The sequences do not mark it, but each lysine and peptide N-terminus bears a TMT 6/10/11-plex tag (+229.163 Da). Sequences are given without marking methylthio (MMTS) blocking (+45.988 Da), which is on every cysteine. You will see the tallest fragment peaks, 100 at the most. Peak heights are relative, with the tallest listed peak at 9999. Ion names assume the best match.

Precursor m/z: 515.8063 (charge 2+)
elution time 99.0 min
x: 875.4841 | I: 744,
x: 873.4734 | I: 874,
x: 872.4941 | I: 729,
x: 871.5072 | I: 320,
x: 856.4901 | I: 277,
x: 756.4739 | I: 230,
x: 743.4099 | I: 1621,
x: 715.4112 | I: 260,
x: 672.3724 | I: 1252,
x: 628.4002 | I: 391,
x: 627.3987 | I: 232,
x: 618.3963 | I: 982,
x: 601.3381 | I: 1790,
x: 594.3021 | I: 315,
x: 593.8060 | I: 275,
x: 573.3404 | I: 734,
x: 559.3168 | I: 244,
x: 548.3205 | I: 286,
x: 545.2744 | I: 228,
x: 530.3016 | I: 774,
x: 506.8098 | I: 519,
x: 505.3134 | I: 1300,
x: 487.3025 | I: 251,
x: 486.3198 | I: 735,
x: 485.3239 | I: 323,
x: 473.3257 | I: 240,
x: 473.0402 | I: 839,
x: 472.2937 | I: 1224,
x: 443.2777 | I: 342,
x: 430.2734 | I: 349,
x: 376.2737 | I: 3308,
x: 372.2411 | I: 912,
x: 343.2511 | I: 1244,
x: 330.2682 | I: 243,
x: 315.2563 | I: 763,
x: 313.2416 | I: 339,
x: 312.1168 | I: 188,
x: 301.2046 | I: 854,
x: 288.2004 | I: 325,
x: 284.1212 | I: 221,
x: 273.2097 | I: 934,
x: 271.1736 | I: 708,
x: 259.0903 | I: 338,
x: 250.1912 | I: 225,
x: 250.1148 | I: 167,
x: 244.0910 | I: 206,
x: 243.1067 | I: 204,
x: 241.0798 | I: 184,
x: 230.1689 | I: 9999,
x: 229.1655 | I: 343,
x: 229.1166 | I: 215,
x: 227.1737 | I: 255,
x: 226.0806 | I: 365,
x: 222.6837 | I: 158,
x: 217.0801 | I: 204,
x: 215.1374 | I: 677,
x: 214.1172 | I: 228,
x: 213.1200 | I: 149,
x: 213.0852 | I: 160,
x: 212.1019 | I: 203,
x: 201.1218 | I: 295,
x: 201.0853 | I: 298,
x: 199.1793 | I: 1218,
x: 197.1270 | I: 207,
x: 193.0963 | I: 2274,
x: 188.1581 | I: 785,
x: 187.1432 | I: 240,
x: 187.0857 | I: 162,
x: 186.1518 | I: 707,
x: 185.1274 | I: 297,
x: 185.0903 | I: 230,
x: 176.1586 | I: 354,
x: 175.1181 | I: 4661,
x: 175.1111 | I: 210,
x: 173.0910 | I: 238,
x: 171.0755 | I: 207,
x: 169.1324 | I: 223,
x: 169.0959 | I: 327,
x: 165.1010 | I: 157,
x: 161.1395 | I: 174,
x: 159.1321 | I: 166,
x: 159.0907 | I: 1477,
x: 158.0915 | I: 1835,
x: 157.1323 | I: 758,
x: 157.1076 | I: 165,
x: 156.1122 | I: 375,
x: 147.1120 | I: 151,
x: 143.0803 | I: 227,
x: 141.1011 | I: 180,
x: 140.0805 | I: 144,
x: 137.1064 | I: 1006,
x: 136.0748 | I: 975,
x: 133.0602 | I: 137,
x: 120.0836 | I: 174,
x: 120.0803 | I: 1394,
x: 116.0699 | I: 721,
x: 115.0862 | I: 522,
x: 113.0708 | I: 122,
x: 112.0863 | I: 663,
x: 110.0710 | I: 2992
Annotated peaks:
- 175.1181: y1 +R
- 288.2004: y2 +L
- 430.2734: y4 +AA
- 559.3168: y5 +E
- 343.2511: b1 +L
- 472.2937: b2 +E
- 601.3381: b3 +E
- 672.3724: b4 +A
- 743.4099: b5 +A
- 856.4901: b6 +L
- 157.1076: y1-H2O
- 158.0915: y1-NH3
- 271.1736: y2-NH3
- 315.2563: a1
- 573.3404: a3
- 715.4112: a5
- 112.0863: R-NH3 immonium
- 230.1689: tag ion
ID: LEEAALR (prob. 95%)
Monoisotopic mass: 1029.6021 Da
Precursor mass error: -4.0 ppm
Intensity explained: 40%
Bond coverage: 6 of 6
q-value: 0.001
Precursor neutral mass: 1029.598 Da

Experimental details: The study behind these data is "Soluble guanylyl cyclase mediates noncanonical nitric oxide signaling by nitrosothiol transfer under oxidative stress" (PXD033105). The study's record names Mus musculus and Rattus norvegicus. Digestion enzyme: trypsin. MS used: Q Exactive HF.